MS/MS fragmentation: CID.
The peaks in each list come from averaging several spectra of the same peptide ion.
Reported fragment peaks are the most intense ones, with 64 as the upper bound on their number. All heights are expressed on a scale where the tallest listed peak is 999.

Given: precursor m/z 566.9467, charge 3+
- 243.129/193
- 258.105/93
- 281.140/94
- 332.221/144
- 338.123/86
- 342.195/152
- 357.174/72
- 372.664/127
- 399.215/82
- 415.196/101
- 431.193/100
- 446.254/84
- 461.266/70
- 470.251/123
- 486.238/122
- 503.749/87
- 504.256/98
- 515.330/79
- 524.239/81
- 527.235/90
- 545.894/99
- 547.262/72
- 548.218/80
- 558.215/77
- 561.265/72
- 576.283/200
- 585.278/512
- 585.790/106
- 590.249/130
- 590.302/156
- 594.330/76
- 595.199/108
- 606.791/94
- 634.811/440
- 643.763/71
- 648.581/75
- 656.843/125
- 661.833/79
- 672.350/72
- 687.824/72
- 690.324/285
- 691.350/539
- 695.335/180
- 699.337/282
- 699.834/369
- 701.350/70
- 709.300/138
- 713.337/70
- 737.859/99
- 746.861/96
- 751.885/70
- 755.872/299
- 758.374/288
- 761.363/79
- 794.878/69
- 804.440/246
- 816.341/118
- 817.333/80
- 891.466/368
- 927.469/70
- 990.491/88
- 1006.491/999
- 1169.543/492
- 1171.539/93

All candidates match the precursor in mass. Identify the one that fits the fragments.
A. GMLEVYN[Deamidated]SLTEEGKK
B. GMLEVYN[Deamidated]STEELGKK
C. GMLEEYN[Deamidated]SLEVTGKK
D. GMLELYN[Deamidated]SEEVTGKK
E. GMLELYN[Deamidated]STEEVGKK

GMLEVYN[Deamidated]SLTEEGKK, listed as A. A count of matched b and y ions gives 14 for A, 12 for B, 5 for C, 5 for D and 5 for E.

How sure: 0.99
Matched peaks: y3 (332.221); y4 (461.266); y5 (590.302); y6 (691.350); y7 (804.440); y8 (891.466); y9 (1006.491); y9^2 (503.749); y10 (1169.543); y10^2 (585.278); y11^2 (634.811); y12^2 (699.337); y13^2 (755.872); y13^3 (504.256); b4 (431.193); y10-H2O^2 (576.283); y12-H2O^2 (690.324); y13-H2O^2 (746.861); p-NH3^3 (561.265); int(LE) (243.129); int(LEV) (342.195); y12^2+i (699.834)